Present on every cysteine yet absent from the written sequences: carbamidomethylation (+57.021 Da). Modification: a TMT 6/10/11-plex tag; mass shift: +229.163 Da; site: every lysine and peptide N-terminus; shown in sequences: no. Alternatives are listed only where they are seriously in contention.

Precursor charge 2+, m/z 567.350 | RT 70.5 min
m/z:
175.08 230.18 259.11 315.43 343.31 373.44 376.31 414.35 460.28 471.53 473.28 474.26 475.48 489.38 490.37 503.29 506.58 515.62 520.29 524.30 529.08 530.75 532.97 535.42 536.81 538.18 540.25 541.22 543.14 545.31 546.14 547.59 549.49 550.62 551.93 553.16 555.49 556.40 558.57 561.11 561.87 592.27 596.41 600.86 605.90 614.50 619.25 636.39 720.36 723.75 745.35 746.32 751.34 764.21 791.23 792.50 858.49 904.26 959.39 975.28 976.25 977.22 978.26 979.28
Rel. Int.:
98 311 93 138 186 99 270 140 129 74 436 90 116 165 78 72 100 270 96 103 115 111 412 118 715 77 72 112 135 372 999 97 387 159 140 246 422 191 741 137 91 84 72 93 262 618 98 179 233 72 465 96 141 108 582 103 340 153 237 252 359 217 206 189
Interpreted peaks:
ion	m/z
y1 +R	175.08
y4 +MLT	520.29
y5 +V	619.25
y6 +T	720.36
y7 +A	791.23
b1 +L	343.31
b2 +A	414.35
b4 +TV	614.50
b5 +M	745.35
b6 +L	858.49
b7 +T	959.39
y2-NH3	259.11
y4-NH3	503.29
b4-H2O	596.41
parent-H2O++	558.57
b5 isotope	746.32
Top hit: LATVMLTR - confident
PTMs: only the fixed ones | Elemental formula: C47[13C]4H93N12[15N]O13S | Matched intensity: 30% | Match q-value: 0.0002 | Protein: NBAS subunit of NRZ tethering complex (NBAS, A2RRP1) | Residues: 2200-2207 | Organism: Homo sapiens | Precursor neutral mass: 1132.685 Da | Order not shown by the fragments: none

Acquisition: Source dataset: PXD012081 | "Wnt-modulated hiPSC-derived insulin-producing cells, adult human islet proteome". Source species: Homo sapiens. Protease for the digest: trypsin. Mass spectrometer: Orbitrap Fusion. Fragmentation method: CID. Fragment m/z values are accurate only to about 0.5.